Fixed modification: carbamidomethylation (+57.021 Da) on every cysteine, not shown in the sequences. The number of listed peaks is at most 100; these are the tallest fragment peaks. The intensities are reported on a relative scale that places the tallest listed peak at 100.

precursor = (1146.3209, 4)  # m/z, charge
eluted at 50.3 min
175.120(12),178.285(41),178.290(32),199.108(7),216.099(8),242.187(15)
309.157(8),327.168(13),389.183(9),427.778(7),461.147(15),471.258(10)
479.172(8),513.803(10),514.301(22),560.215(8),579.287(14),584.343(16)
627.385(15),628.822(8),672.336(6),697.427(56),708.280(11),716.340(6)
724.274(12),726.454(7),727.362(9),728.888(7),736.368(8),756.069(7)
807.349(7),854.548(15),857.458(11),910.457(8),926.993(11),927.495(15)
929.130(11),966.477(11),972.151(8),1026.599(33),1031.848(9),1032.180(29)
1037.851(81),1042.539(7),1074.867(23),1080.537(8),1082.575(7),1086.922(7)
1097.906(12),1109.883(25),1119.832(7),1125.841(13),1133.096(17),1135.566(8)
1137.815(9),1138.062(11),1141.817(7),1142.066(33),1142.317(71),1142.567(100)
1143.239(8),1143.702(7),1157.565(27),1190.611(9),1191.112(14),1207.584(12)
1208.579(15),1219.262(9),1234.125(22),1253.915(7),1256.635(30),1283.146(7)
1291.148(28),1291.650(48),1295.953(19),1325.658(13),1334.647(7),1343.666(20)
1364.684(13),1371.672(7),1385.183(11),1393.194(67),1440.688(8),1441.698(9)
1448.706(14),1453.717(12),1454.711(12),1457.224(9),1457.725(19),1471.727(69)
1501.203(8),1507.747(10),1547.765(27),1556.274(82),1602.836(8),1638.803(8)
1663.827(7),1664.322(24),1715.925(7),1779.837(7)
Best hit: KNLDLICANDVSQPTQGFNSDNNALHLFWQDGDKVLPLER (confidence 0.99)
Modified residues: only the fixed ones; Chemical formula: C200H309N57O65S; Theoretical neutral mass: 4581.2347 Da; Precursor mass error: +4.3 ppm; Taxon: Escherichia coli; Precursor neutral mass: 4581.254 Da; Stretches of unproven order: K1-D4, A8-N9, N22-L25, F28-D31, G32-D33, P37-E39
What each peak is: 1142.57 -> y30+++; 1556.27 -> y27++; 1037.85 -> y27+++; 1142.32 -> p-NH3++++ isotope; 1471.73 -> b13; 1393.19 -> y24++; 697.43 -> b6; 1291.65 -> y22++ isotope; 1142.07 -> p-NH3++++; 1026.60 -> y9; 1256.64 -> b11; 1291.15 -> y22++; 1547.77 -> y27-NH3++; 1157.57 -> b10; 1664.32 -> y29++ isotope; 514.30 -> y4; 1234.13 -> y21++; 1343.67 -> b12; 1457.73 -> y25++ isotope; 1295.95 -> y34+++; 1133.10 -> y19++; 584.34 -> b5; 927.50 -> y15++ isotope; 461.15 -> CAND internal; 627.39 -> y5; 854.55 -> y7; 1191.11 -> y20++ isotope; 579.29 -> b10++; 1448.71 -> y25-NH3++; 1325.66 -> b12-H2O; 1364.68 -> y23++; 327.17 -> QPT internal; 1454.71 -> b13-NH3; 1453.72 -> b13-H2O; 175.12 -> y1; 857.46 -> b7; 929.13 -> y24+++; 926.99 -> y15++; 471.26 -> b4; 1507.75 -> y26++; 513.80 -> y9++; 727.36 -> b13-H2O++; 1457.22 -> y25++; 1190.61 -> y20++; 309.16 -> QPT-H2O internal; 216.10 -> SQ internal; 1080.54 -> y28+++; 628.82 -> b11++; 736.37 -> b13++; 1602.84 -> y13; 726.45 -> y6; 1042.54 -> b9; 1715.93 -> y14; 427.78 -> y7++; 1141.82 -> p-H2O++++; 1663.83 -> y29++; 199.11 -> PT internal; 672.34 -> b12++

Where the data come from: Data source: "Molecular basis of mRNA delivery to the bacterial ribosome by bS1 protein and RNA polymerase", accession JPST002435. Sample source (organism): Escherichia coli. Sample details: fraction: peptide SEC fraction 5. Proteins were subjected to digestion with trypsin. Run on Orbitrap Fusion Lumos, fragmented with HCD.